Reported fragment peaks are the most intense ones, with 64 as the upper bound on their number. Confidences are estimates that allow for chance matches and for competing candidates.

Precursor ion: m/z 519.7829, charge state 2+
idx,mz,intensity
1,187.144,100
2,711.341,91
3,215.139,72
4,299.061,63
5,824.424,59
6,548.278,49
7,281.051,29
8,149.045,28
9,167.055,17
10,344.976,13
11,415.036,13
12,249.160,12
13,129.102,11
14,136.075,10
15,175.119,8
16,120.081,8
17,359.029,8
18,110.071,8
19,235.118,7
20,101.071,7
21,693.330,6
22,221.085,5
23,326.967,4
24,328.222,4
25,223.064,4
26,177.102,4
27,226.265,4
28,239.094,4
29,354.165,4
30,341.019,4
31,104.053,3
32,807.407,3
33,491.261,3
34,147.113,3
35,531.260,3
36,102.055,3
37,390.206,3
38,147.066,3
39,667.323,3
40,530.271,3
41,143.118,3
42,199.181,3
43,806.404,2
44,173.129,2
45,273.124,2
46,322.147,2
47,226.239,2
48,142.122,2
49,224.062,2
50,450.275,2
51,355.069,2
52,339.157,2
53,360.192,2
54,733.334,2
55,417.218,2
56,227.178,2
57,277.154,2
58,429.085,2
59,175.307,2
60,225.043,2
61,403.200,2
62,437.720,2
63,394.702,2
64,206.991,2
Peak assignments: {"y1 +R": 175.119, "y3 +TN": 390.206, "y4 +T": 491.261, "y5 +G": 548.278, "y6 +Y": 711.341, "y7 +I": 824.424, "b2 +TI": 215.139, "b3 +I": 328.222, "y5-H2O": 530.271, "y6-H2O": 693.330, "a2": 187.144, "internal IY-CO": 249.160, "internal IY": 277.154, "imm Y": 136.075}
Possible peptides:
- TIIYGTTNR (99%)
Modified residues: none
Calculated mass: 1037.5506 Da
Precursor error: +0.7 ppm
Explained intensity: 58%
Bond coverage: 6 of 8
Measured neutral mass: 1037.551 Da
Residues the ladder does not order: T1-I2, T7-N8

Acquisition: Digestion was done with trypsin. What were the spectra measured on? Orbitrap Exploris 480.